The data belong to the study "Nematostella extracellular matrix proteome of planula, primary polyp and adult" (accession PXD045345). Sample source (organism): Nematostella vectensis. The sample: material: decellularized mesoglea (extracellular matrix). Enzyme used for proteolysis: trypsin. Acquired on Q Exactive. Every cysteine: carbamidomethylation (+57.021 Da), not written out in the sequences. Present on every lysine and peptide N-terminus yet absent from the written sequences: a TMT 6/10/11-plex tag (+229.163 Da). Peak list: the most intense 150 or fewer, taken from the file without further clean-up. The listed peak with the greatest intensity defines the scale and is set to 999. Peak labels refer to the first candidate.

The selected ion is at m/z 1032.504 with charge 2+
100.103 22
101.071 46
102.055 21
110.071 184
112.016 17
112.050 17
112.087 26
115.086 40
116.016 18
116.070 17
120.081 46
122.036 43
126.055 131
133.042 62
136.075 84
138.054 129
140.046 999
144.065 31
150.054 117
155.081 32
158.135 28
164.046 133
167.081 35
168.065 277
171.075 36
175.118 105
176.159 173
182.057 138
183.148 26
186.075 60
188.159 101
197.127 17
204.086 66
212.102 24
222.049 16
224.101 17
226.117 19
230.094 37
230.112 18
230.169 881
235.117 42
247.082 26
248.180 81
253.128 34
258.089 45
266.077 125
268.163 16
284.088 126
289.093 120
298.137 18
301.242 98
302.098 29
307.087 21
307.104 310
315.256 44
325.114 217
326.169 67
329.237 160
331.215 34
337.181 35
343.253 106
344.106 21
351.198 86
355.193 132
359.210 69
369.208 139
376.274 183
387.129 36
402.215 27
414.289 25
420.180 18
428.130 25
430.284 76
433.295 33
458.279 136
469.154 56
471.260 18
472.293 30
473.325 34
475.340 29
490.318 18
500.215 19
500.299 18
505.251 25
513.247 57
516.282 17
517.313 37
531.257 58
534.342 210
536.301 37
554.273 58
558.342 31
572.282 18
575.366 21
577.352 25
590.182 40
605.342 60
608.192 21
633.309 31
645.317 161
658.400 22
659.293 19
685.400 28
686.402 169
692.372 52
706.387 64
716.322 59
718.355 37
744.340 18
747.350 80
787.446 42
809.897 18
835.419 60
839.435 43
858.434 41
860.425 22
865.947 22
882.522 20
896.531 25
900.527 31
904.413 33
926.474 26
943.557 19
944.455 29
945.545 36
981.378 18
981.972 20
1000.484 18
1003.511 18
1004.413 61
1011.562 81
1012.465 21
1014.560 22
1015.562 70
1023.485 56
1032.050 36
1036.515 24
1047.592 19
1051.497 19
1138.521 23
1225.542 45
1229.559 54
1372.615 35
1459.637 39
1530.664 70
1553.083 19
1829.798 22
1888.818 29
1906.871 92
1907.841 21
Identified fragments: 102.055 -> y1-18, 120.081 -> imm F, 230.169 -> tag ion, 301.242 -> a1, 329.237 -> b1, 430.284 -> a2, 458.279 -> b2, 517.313 -> y3-17, 534.342 -> y3, 577.352 -> a3, 605.342 -> b3, 692.372 -> b4, 706.387 -> y5, 835.419 -> y6, 839.435 -> b5, 926.474 -> b6, 944.455 -> b13(2+), 1023.485 -> precursor-18(2+), 1051.497 -> y8, 1138.521 -> y9, 1225.542 -> y10, 1229.559 -> b9, 1372.615 -> y11, 1459.637 -> y12, 1530.664 -> b12
First choice: VEFSFSSTDEGDKGT
Conf.: high, 90%
Lower-ranked matches: none in contention
Molecular formula: C84[13C]8H140N18[15N]2O33
Intensity explained: 23%
Bond coverage: 11 of 14
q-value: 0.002
From protein: Ig-like domain-containing protein (NEMVEDRAFT_v1g246645, A7SPS4)
Measured neutral mass: 2062.993 Da
Order not shown by the fragments: T8-D9, G11-D12, G14-T15